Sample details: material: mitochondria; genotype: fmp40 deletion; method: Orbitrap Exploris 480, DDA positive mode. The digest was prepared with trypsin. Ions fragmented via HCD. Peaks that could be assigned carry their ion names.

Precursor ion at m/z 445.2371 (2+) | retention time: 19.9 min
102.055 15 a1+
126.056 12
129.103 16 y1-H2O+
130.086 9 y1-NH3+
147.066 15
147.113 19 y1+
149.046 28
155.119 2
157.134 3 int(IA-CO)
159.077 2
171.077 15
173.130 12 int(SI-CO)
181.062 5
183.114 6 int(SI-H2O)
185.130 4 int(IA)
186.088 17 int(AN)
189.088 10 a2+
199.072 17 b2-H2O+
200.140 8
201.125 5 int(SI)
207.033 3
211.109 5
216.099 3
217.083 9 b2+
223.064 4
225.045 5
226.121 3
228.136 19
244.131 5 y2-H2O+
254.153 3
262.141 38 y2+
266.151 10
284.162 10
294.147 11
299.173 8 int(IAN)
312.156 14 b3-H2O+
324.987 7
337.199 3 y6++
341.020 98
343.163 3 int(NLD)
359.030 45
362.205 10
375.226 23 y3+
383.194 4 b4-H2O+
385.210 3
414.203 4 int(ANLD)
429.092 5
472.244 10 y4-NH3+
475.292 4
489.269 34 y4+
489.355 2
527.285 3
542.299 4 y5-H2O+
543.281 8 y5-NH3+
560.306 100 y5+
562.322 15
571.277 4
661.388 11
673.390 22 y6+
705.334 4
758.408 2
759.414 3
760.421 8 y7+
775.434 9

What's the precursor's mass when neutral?
888.460 Da, from (m/z − 1.00728) × 2.

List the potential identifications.
ESIANLDK 99%
Probable co-eluting peptide: INVSISQK/2 at m/z 444.76, with 228.136: b2+; 362.205: y3+; 475.292: y4+; 562.322: y5+; 661.388: y6+; 775.434: y7+